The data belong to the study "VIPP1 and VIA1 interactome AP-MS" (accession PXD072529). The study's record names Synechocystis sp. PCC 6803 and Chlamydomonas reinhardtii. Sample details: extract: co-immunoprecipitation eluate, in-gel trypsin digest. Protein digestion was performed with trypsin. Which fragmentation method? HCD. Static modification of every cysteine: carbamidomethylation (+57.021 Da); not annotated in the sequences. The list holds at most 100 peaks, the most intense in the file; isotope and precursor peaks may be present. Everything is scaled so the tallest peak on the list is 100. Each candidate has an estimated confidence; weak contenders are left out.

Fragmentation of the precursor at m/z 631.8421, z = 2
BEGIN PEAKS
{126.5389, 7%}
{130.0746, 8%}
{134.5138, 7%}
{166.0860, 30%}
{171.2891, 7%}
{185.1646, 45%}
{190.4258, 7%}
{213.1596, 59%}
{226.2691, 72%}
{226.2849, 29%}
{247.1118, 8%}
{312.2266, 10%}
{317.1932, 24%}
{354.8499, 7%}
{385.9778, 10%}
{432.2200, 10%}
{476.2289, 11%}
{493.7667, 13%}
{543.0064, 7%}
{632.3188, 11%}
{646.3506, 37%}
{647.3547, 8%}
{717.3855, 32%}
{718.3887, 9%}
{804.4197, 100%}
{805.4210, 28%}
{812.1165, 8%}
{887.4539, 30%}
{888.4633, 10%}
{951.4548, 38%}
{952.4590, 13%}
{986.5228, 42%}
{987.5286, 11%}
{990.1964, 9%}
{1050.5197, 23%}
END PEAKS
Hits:
1. LVVM(ox)SATLDAAR	0.99
Modifications: oxidation on M4
Molecular formula: C53H95N15O18S
Calculated mass: 1261.6700 Da
Precursor error: -0.3 ppm
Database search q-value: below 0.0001
Interpreted peaks:
* 185.1646 = a2
* 213.1596 = b2
* 247.1118 = internal VM(ox)
* 312.2266 = b3
* 317.1932 = y3
* 432.2200 = y4
* 476.2289 = y9++
* 646.3506 = y6
* 647.3547 = y6 13C
* 717.3855 = y7
* 718.3887 = y7 13C
* 804.4197 = y8
* 805.4210 = y8 13C
* 887.4539 = y9-CH4SO
* 888.4633 = y9-CH4SO 13C
* 951.4548 = y9
* 952.4590 = y9 13C
* 986.5228 = y10-CH4SO
* 987.5286 = y10-CH4SO 13C
* 1050.5197 = y10